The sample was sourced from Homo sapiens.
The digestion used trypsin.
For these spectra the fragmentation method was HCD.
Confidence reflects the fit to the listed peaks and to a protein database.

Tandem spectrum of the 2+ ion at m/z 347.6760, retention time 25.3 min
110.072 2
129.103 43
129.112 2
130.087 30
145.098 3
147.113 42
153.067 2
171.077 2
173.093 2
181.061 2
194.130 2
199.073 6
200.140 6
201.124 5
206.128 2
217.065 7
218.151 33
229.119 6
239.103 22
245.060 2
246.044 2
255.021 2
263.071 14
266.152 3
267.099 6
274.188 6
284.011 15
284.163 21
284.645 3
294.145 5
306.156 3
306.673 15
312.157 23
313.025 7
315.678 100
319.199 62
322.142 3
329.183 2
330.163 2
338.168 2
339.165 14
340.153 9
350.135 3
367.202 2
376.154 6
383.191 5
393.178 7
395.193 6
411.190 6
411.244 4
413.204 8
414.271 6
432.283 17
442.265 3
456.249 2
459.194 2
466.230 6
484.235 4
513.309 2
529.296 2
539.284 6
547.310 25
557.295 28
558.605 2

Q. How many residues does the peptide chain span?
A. 6 residues in total.

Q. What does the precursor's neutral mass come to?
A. It is 693.337 Da, since (m/z − 1.00728) × 2 gives that value.

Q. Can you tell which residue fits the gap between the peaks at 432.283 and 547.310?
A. A residue mass of 115.027, that of aspartate (D), matches the observed gap of 115.027.

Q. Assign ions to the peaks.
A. y1 +K (147.113), y2 +A (218.151), y3 +T (319.199), y4 +L (432.283), y5 +D (547.310), b2 +M(+15.99)D (263.071), b3 +L (376.154), y1-H2O (129.103), y1-NH3 (130.087), y2-H2O (200.140), y2-NH3 (201.124), y4-H2O (414.271), y5-H2O (529.296), b2-CH4SO (199.073), b2-H2O (245.060), b3-CH4SO (312.157), b4-CH4SO (413.204), b4-H2O (459.194), precursor-CH4SO^2 (315.678), precursor-NH3^2 (339.165)

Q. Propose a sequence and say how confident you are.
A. M(+15.99)DLTAK (confidence 0.99)

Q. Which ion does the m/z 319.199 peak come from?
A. The peak at m/z 319.199 comes from y3, that is, the last 3 residues (TAK), charge 1+.